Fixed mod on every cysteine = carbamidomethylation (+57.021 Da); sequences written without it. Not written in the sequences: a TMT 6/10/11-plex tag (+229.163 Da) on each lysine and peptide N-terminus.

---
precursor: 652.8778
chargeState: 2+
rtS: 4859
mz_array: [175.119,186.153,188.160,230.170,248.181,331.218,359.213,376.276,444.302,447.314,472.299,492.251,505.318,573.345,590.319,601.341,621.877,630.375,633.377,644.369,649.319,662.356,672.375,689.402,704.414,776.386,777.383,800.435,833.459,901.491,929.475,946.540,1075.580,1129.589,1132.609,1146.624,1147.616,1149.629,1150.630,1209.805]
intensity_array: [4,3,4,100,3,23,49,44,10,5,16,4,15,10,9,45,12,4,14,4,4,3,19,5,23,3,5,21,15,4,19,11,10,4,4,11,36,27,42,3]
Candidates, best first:
  ELEAQEK (confidence 50%)
  EIEAQEK (confidence 50%)
Leucine and isoleucine cannot be told apart here.
Measured neutral mass: 1303.741 Da
Interpreted peaks for the first candidate: 230.170 is whole tag, 331.218 is a1, 359.213 is b1, 376.276 is y1, 444.302 is a2, 472.299 is b2, 505.318 is y2, 573.345 is a3, 601.341 is b3, 633.377 is y3, 644.369 is p-NH3²⁺, 672.375 is b4, 704.414 is y4, 800.435 is b5, 833.459 is y5, 929.475 is b6, 946.540 is y6

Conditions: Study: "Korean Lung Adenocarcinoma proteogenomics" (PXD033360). The origin of the sample is Homo sapiens. Conditions of this sample: material: lung tissue; clinical group: never-smoker lung adenocarcinoma without EGFR or ALK alteration; extract: tryptic peptides, high-pH reversed-phase fraction, global proteome; fraction: 12. Digestion protease: trypsin. Spectra were acquired by HCD fragmentation; the instrument was Q Exactive.